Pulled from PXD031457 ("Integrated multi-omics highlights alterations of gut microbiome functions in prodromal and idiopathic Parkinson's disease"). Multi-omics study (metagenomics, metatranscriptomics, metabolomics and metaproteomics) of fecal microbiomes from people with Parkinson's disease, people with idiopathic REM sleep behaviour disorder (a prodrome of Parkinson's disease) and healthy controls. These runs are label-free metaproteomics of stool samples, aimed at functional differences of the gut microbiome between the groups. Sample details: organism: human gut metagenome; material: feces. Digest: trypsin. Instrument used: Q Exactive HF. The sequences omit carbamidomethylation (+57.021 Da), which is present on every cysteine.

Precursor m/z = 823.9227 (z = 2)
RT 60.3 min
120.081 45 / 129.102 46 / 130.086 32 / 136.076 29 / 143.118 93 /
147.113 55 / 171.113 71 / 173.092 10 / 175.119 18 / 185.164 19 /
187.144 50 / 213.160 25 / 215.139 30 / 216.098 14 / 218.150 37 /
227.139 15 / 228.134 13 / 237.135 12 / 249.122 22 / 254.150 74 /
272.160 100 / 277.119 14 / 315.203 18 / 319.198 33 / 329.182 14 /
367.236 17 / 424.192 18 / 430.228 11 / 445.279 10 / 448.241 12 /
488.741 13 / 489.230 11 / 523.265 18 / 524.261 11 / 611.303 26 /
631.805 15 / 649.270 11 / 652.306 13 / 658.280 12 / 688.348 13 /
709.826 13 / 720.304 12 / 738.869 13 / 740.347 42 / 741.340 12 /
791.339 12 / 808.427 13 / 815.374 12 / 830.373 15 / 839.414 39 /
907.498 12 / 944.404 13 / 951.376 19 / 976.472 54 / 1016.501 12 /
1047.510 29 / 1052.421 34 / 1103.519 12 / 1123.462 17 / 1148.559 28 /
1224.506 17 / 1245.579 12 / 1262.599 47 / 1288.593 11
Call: GITINTAHVEYETAK
Posterior probability: 0.99
Modified residues: none; Molecular formula: C72H115N19O25; Theoretical neutral mass: 1645.8312 Da; Explained intensity: 71%; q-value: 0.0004; Observed mass: 1645.831 Da
Annotation:
120.081 45 = unknown / 129.102 46 = y1-H2O / 130.086 32 = y1-NH3 / 136.076 29 = immonium Y / 143.118 93 = a2 /
147.113 55 = y1 / 171.113 71 = b2 / 173.092 10 = int(TA) / 175.119 18 = unknown / 185.164 19 = unknown /
187.144 50 = int(IT-CO) / 213.160 25 = unknown / 215.139 30 = int(IT) / 216.098 14 = int(NT) / 218.150 37 = y2 /
227.139 15 = unknown / 228.134 13 = int(IN) / 237.135 12 = int(HV) / 249.122 22 = unknown / 254.150 74 = b3-H2O /
272.160 100 = b3 / 277.119 14 = unknown / 315.203 18 = unknown / 319.198 33 = y3 / 329.182 14 = int(TIN) /
367.236 17 = b4-H2O / 424.192 18 = int(NTAH) / 430.228 11 = y4-H2O / 445.279 10 = unknown / 448.241 12 = y4 /
488.741 13 = y8(2+) / 489.230 11 = unknown / 523.265 18 = unknown / 524.261 11 = y9(2+) / 611.303 26 = y5 /
631.805 15 = y11(2+) / 649.270 11 = unknown / 652.306 13 = unknown / 658.280 12 = unknown / 688.348 13 = y12(2+) /
709.826 13 = unknown / 720.304 12 = unknown / 738.869 13 = y13(2+) / 740.347 42 = y6 / 741.340 12 = unknown /
791.339 12 = unknown / 808.427 13 = b8 / 815.374 12 = unknown / 830.373 15 = unknown / 839.414 39 = y7 /
907.498 12 = b9 / 944.404 13 = unknown / 951.376 19 = unknown / 976.472 54 = y8 / 1016.501 12 = unknown /
1047.510 29 = y9 / 1052.421 34 = unknown / 1103.519 12 = unknown / 1123.462 17 = unknown / 1148.559 28 = y10 /
1224.506 17 = unknown / 1245.579 12 = y11-NH3 / 1262.599 47 = y11 / 1288.593 11 = unknown